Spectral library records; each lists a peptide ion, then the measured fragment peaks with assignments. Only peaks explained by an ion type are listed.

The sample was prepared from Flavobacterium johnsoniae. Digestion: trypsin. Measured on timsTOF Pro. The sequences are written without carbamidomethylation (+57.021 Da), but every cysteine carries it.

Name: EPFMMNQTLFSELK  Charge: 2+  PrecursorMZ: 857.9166
356.161 246 b3-H2O
389.236 119 y3
476.269 999 y4
487.198 912 b4-H2O
505.203 136 b4
618.253 185 b5-H2O
623.338 795 y5
662.813 95 y11-NH3++
671.326 142 y11++
736.429 571 y6
837.475 770 y7
860.345 349 b7-H2O
948.492 197 y8-NH3
961.378 129 b8-H2O
965.516 298 y8
1079.575 824 y9
1092.490 100 b9
1193.592 227 y10-NH3
1210.602 153 y10
1221.549 135 b10-H2O
1341.650 171 y11
1488.695 249 y12
1489.698 349 y12 iso1
1585.761 350 y13
Certainty: high

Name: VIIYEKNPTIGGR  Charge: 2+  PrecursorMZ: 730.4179
326.241 15 b3
489.311 15 b4
600.349 111 y6
618.350 22 b5
697.373 14 y7-NH3
714.391 131 y7
746.443 16 b6
842.482 72 y8
860.486 20 b7
971.535 66 y9
1134.598 177 y10
1247.690 181 y11
1360.768 41 y12
1459.830 999 precursor
Certainty: high

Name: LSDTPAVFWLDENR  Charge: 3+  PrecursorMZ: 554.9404
408.185 71 y6-NH3++
416.706 44 y6++
418.204 110 y3
533.232 599 y4
557.292 73 a6
585.293 103 b6
646.316 999 y5
666.346 75 b7-H2O
674.335 71 y11++
684.359 115 b7
813.405 54 b8-H2O
831.426 129 b8
832.395 723 y6
979.469 280 y7
Certainty: high

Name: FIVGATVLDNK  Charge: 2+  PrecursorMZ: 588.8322
233.165 236 a2
261.159 91 b2
360.227 29 b3
376.188 87 y3
458.758 16 y9++
471.262 72 y4-H2O
489.265 162 y4
671.373 33 y6-H2O
672.364 15 y6-NH3
689.386 191 y6
760.416 135 y7
799.427 40 y8-H2O
817.441 774 y8
916.506 999 b9
1029.587 42 y10
Certainty: high

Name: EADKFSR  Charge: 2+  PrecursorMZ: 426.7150
262.149 228 y2
326.676 66 y5++
362.197 107 y6++
392.198 35 y3-NH3
409.219 559 y3
520.288 129 y4-NH3
537.313 313 y4
573.268 137 b5-H2O
634.337 61 y5-H2O
652.344 999 y5
723.379 201 y6
Certainty: high